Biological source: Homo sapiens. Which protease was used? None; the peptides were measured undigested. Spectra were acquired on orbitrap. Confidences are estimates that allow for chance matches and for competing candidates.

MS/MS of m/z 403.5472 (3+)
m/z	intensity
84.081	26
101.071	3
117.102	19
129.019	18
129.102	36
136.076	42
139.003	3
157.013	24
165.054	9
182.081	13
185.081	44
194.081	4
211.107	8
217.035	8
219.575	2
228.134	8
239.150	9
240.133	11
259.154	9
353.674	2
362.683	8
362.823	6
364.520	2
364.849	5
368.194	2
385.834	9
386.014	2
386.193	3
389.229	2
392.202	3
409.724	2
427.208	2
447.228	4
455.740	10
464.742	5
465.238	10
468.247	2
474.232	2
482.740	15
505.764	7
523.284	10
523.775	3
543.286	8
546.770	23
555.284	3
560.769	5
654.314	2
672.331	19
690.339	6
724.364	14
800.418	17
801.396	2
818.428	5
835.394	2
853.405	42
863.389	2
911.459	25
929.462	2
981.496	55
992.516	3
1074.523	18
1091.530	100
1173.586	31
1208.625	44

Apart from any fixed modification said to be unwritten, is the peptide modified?
Nope.

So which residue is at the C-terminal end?
Residue: tyrosine (Y).

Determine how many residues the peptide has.
A total of 9 residues.

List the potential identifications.
VQKEEREKY 99%

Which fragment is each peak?
84.08,immonium K-NH3
101.07,immonium Q
136.08,immonium Y
182.08,y(1)
211.11,b(2)-NH3
228.13,b(2)
353.67,y(5)-H2O++
362.68,y(5)++
427.21,y(6)++
468.25,b(4)-NH3
482.74,y(7)-NH3++
505.76,b(8)-NH3++
543.29,KEER internal
546.77,y(8)-NH3++
555.28,y(8)++
724.36,y(5)
835.39,y(6)-H2O
853.41,y(6)
981.50,y(7)
1208.63,precursor

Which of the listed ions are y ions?
y1, y5, y6, y7 and y8.

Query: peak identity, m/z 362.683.
The annotation at m/z 362.683 is y(5)++, which stands for the last 5 residues (EREKY), charge 2+.

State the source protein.
Sentrin-specific protease 2 (SENP2, Q9HC62), residues 208 to 216.